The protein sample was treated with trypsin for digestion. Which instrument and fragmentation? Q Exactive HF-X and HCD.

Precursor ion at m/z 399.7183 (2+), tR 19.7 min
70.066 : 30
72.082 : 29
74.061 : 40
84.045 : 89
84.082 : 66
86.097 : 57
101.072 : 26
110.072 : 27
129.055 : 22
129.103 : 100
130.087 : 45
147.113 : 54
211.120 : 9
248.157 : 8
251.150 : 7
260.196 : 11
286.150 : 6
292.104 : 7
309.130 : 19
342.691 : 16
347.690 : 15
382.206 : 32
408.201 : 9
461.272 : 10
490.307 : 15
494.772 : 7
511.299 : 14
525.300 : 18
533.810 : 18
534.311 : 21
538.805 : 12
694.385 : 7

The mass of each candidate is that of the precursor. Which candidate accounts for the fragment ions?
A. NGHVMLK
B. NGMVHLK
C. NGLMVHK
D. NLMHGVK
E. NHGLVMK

NGHVMLK, option A. b and y ions that find a matching peak: 6 for A, 3 for B, 2 for C, 3 for D and 4 for E.

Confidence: confident
Assigned peaks: 129.103 -> y1-H2O+ | 84.082 -> immonium K-NH3 | 86.097 -> immonium L/I | 147.113 -> y1+ | 130.087 -> y1-NH3+ | 72.082 -> immonium V | 110.072 -> immonium H | 309.130 -> b3+ | 342.691 -> y6++ | 490.307 -> y4+ | 260.196 -> y2+ | 408.201 -> b4+ | 292.104 -> b3-NH3+